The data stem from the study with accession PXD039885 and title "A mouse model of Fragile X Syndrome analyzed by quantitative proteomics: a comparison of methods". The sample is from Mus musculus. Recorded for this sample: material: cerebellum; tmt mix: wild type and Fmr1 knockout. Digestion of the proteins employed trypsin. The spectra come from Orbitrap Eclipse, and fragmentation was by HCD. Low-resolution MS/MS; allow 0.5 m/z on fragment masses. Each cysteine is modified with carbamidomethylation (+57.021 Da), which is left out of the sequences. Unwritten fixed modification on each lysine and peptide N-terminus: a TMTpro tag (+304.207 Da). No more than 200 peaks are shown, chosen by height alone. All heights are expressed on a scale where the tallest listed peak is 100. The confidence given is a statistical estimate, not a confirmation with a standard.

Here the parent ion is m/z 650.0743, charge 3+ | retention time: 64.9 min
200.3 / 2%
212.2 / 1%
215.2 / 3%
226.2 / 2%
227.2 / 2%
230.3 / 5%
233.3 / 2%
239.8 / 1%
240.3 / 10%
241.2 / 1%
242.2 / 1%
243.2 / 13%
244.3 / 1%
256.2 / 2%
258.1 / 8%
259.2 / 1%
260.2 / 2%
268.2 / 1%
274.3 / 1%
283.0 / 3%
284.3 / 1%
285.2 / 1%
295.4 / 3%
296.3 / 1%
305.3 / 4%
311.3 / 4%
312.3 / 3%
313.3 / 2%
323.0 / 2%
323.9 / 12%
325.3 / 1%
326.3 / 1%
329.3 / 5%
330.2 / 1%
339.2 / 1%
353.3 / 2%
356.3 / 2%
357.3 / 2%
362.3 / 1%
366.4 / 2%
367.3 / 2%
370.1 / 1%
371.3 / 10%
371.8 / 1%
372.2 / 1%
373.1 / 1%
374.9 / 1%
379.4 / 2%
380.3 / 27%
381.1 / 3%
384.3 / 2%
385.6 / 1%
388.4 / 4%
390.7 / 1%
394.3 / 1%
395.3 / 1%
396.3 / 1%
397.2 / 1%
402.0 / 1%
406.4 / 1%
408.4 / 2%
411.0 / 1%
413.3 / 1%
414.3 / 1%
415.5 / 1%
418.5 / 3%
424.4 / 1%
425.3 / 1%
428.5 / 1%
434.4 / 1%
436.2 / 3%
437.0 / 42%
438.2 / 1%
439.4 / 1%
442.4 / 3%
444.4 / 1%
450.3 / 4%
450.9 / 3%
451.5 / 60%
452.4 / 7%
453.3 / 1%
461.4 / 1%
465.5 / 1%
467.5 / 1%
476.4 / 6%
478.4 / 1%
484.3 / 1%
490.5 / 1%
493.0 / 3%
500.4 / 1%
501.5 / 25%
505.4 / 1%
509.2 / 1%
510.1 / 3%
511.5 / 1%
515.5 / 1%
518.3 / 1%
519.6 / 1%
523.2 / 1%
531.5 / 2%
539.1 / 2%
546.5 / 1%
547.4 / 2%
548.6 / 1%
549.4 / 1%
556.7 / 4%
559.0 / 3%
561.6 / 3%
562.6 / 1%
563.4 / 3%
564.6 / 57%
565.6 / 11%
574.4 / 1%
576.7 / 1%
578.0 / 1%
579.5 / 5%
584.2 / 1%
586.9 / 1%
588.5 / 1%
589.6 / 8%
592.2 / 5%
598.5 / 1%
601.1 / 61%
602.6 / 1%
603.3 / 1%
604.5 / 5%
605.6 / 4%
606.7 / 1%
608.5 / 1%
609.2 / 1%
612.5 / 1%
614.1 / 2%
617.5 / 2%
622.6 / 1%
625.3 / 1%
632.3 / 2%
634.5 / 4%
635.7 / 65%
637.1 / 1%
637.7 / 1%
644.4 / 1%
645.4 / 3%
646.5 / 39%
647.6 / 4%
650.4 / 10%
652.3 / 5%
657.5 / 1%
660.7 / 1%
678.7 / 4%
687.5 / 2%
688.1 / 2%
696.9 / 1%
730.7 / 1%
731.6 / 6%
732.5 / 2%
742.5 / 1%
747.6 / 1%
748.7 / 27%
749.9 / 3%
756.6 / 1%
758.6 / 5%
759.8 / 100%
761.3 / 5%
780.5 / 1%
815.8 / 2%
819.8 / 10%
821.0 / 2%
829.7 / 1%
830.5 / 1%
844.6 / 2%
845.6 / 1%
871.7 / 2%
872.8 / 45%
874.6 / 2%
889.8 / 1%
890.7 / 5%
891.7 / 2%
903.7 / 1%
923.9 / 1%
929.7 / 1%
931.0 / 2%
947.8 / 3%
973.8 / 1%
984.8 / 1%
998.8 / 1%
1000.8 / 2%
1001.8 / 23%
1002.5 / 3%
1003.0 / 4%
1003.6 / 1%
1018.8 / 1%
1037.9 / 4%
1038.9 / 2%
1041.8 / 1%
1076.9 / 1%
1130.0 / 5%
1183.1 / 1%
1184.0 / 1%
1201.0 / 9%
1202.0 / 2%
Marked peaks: b_4 2+ 323.9, b_5 2+ 380.3, b_6 2+ 437.0, y_1 451.5, y_1 13C 452.4, b_2 476.4, b_7 2+ 501.5, a_3 561.6, y_2 564.6, b_3 589.6, b_9 2+ 601.1, y_3 635.7, b_4 646.5, b_4 13C 647.6, y_9 2+ 652.3, y_4 748.7, y_4 13C 749.9, b_5 759.8, y_5 819.8, b_6 872.8, y_6 947.8, b_7 1001.8, b_8 1130.0, b_9 1201.0, b_9 13C 1202.0
Proposed peptides: {"GNLGLLEQAIALK": 0.99}
Modifications: only the fixed ones; Calculated mass: 1947.2014 Da; Precursor mass error: -0.2 ppm; Share of listed intensity explained: 64%; Protein: Myelin transcription factor 1 (Myt1, Q8CFC2)